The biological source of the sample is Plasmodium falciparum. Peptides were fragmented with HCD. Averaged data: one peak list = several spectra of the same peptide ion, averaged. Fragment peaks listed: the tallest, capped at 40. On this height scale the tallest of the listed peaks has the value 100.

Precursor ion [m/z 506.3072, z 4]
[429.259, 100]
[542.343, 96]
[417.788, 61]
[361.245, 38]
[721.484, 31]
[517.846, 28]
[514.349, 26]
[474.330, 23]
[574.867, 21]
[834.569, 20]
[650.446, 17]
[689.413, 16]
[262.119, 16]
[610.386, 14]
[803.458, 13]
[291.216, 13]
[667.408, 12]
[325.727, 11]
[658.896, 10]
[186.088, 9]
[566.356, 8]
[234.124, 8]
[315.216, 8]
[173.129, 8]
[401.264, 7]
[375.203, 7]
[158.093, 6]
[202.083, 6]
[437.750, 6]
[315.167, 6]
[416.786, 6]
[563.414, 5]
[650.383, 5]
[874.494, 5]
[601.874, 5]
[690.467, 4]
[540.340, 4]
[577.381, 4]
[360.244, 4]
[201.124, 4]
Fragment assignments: 429.259 -> b3+, 542.343 -> b4+, 417.788 -> y5++, 361.245 -> y4++, 721.484 -> y4+, 517.846 -> y7++, 514.349 -> a4+, 474.330 -> y6++, 574.867 -> y8++, 834.569 -> y5+, 650.446 -> y3+, 689.413 -> b5+, 262.119 -> internal FN, 610.386 -> y9++, 803.458 -> b6+, 291.216 -> y1+, 667.408 -> y10++, 325.727 -> y3++, 658.896 -> y10-NH3++, 186.088 -> internal NA, 566.356 -> y8-NH3++, 234.124 -> internal FN-CO, 315.216 -> b2+, 173.129 -> internal SL-CO, 401.264 -> a3+, 375.203 -> internal NIF, 158.093 -> internal NA-CO, 202.083 -> internal NS, 315.167 -> internal NSL, 563.414 -> y2+, 874.494 -> b7+, 601.874 -> y9-NH3++, 360.244 -> internal SK(itraq4), 201.124 -> internal SL
Shortlist:
1) (itraq4)-GLNIFNANSLLASK(itraq4)K(itraq4), probability 0.99
PTMs: an iTRAQ 4-plex tag on the N-terminus, an iTRAQ 4-plex tag on K14 and an iTRAQ 4-plex tag on K15 | Elemental formula: C83[13C]9H156N23[15N]3O24 | Theoretical neutral mass: 2021.1999 Da